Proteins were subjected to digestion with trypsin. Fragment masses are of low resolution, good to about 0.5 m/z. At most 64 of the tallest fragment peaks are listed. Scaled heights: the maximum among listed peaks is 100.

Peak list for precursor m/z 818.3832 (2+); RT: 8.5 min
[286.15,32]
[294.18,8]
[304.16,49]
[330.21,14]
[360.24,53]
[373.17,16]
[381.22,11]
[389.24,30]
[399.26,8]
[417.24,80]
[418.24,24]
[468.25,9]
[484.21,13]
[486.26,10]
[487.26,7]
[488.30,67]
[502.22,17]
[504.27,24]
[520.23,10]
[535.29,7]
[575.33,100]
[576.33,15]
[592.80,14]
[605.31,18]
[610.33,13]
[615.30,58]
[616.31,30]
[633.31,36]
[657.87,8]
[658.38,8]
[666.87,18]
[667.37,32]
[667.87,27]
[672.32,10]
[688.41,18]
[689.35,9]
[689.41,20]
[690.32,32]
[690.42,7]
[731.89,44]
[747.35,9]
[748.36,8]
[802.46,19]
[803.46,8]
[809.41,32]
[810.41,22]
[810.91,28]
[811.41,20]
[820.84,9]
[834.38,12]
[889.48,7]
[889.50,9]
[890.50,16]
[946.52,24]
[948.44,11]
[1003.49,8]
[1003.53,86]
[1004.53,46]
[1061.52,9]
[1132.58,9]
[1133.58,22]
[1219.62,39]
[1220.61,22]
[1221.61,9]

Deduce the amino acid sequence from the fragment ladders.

With a charge of 2+, the precursor at m/z 818.3832 amounts to 1634.752 Da as a neutral molecule.

Starting from water plus a proton (19.018), the y series reads from the C-terminus:
y(n) 360.24: +341.22 = a stretch of undetermined residues
y(n) 488.30: +128.06 = K/Q
y(n) 575.33: +87.03 = S
y(n) 688.41: +113.08 = L/I
y(n) 802.46: +114.05 = N
y(n) 889.50: +87.04 = S
y(n) 946.52: +57.02 = G
y(n) 1003.53: +57.01 = G
y(n) 1132.58: +129.05 = E
y(n) 1219.62: +87.04 = S
From: last y ion; to: whole peptide (MH+); difference: 416.14 = a stretch of undetermined residues

The b series goes from the N-terminus, and its starting value is a proton (1.007):
b(n) 304.16: +303.15 = a gap consistent with F + R, or M(+15.99) + R
b(n) 417.24: +113.08 = L/I
b(n) 504.27: +87.03 = S
b(n) 633.31: +129.04 = E
b(n) 690.32: +57.01 = G
b(n) 747.35: +57.03 = G
b(n) 834.38: +87.03 = S
b(n) 948.44: +114.06 = N
b(n) 1061.52: +113.08 = L/I

What the steps support is <gap 303.15>LSEGGSNLS(K/Q)<gap 341.22>; they leave the rest open. L is written for L/I.

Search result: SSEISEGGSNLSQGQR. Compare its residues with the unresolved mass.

303.15 = SSE (calculated 303.107)
341.22 = GQR (calculated 341.181)
The whole peptide comes to 1634.750 Da, against 1634.752 measured.

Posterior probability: 0.99
Annotation:
360.24	y3
488.30	y4
575.33	y5
688.41	y6
802.46	y7
889.50	y8
946.52	y9
1003.53	y10
502.22	y10 2+
1132.58	y11
1219.62	y12
610.33	y12 2+
666.87	y13 2+
304.16	b3
417.24	b4
504.27	b5
633.31	b6
690.32	b7
747.35	b8
834.38	b9
948.44	b10
1061.52	b11
657.87	y13-H2O 2+
286.15	b3-H2O
399.26	b4-H2O
486.26	b5-H2O
615.30	b6-H2O
672.32	b7-H2O
389.24	a4
605.31	a6
809.41	p-H2O 2+
418.24	b4 13C
576.33	y5 13C
616.31	b6-H2O 13C
689.35	y6 13C
803.46	y7 13C
1004.53	y10 13C
1220.61	y12 13C